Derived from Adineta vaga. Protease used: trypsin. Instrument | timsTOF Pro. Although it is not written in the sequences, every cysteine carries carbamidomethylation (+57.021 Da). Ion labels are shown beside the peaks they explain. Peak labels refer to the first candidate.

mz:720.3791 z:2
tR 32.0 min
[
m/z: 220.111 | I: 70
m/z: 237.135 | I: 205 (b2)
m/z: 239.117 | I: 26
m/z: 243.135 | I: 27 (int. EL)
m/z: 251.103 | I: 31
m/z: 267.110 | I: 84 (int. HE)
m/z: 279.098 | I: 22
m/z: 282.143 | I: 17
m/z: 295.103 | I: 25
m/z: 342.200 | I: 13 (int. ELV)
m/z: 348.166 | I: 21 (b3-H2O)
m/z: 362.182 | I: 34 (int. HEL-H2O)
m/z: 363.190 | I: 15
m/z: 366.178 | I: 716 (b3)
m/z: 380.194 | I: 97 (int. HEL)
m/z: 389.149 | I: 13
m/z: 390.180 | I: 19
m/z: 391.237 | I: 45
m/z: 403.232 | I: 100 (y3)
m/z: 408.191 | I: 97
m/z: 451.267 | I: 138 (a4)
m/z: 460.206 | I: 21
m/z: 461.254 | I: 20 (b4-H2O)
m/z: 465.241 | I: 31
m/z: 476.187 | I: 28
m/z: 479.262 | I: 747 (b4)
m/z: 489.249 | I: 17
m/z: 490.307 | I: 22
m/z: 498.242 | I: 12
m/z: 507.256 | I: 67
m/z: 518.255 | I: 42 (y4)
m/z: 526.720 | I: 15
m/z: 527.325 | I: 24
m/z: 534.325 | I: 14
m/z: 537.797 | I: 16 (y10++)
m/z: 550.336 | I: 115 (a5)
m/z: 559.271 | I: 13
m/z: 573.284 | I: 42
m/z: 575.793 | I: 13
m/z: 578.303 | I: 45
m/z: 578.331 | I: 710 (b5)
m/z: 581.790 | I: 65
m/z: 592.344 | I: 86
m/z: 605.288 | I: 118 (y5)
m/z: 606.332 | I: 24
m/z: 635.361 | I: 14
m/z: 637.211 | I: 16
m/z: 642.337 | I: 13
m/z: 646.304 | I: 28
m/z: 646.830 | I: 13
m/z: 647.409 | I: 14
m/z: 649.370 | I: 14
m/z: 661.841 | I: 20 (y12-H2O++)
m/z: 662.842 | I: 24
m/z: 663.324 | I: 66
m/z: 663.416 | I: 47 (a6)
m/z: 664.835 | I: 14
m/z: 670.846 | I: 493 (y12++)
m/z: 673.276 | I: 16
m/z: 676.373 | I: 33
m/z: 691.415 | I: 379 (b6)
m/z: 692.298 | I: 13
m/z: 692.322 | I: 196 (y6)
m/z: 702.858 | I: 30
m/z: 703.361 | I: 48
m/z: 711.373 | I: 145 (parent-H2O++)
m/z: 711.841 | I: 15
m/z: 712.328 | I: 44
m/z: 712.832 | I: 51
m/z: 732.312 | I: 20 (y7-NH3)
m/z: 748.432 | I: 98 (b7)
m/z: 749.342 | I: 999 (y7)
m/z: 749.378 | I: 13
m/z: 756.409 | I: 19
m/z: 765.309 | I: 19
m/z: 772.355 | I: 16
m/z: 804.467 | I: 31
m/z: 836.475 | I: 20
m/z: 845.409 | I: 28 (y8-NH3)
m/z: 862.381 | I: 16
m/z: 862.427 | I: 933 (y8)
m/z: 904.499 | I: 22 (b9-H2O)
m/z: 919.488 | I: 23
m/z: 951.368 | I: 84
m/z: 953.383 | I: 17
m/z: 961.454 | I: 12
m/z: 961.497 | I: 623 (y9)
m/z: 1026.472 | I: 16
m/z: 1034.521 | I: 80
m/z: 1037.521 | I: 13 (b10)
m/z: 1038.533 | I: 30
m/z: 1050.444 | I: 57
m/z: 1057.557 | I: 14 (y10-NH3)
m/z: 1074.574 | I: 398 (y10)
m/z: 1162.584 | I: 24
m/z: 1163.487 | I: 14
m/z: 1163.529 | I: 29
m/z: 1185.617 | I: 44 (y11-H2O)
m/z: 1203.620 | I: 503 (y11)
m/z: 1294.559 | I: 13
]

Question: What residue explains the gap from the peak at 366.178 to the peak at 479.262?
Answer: Peak-to-peak difference 113.084; matches leucine or isoleucine (L/I), residue mass 113.084.

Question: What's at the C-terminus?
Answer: R = arginine.

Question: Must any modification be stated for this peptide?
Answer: No reportable modification.

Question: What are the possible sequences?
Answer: VHELVIGSSDVER
Estimated confidence: 99%
Competing matches: n/a
Looks chimeric with: DYQDDKADVIMK/2 at m/z 720.84, with 279.10 [b2] | 391.24 [y3] | 490.31 [y4] | 637.21 [b5] | 676.37 [y6] | 765.31 [b6] | 804.47 [y7] | 919.49 [y8] | 951.37 [b8] | 1034.52 [y9] | 1050.44 [b9] | 1162.58 [y10] | 1163.53 [b10] | 1294.56 [b11]